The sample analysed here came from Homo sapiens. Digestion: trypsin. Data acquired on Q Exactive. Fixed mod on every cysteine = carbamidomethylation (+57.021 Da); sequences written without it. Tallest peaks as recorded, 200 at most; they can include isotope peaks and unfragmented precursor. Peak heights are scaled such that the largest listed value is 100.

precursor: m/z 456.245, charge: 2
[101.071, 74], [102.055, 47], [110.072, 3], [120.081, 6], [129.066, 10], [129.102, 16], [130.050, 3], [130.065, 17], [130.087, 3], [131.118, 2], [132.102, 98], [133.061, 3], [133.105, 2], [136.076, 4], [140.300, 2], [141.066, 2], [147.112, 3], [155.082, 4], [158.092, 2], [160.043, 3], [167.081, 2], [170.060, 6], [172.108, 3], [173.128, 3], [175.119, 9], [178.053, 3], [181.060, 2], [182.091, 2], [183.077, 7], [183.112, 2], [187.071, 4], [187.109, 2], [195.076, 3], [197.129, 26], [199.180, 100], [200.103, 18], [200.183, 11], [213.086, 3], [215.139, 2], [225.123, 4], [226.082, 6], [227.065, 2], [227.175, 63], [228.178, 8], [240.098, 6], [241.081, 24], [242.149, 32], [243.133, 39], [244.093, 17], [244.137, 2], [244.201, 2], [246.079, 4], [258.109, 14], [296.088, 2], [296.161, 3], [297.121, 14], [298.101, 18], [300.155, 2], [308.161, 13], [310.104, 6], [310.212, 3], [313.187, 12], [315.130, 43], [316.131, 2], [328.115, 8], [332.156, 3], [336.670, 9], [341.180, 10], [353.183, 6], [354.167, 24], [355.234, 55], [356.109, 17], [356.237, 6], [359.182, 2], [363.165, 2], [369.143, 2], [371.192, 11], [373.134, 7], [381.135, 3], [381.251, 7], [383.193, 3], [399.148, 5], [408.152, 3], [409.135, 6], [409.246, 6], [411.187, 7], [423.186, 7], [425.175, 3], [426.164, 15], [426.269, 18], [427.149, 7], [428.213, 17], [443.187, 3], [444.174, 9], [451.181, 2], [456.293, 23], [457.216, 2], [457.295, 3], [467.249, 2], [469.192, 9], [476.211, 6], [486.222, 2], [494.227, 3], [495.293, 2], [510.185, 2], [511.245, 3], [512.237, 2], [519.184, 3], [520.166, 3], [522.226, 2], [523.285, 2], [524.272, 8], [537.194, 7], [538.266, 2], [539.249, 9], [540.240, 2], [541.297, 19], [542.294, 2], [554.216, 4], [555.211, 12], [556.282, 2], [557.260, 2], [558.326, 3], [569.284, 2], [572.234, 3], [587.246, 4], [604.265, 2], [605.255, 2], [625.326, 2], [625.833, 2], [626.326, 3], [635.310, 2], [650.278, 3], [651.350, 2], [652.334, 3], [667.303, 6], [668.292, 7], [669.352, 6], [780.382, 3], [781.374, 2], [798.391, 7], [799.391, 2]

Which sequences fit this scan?
* ILQADQE(-h2o)L (fairly confident, 90%)

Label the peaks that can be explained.
immonium Q 101.071
y1 132.102
y1 M+1 133.105
int QA-CO 172.108
int AD 187.071
a2 199.180
int QA 200.103
a2 M+1 200.183
y2-H2O 225.123
b2 227.175
b2 M+1 228.178
int QE(-h2o) 240.098
int LQ 242.149
y2 243.133
int DQ 244.093
y2 M+1 244.137
int LQA 313.187
int QAD 315.130
int QAD M+1 316.131
y3-H2O 353.183
y3-NH3 354.167
b3 355.234
b3 M+1 356.237
y3 371.192
b4-NH3 409.246
int ADQE(-h2o) 426.164
b4 426.269
int LQAD 428.213
int QADQ 443.187
y4-NH3 469.192
y4 486.222
b5-H2O 523.285
b5-NH3 524.272
y5-H2O 539.249
b5 541.297
y5 557.260
b6-H2O 651.350
b6-NH3 652.334
y6-H2O 667.303
y6-NH3 668.292
b6 669.352
b7 780.382
y7-NH3 781.374
y7 798.391
y7 M+1 799.391

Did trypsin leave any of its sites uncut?
None.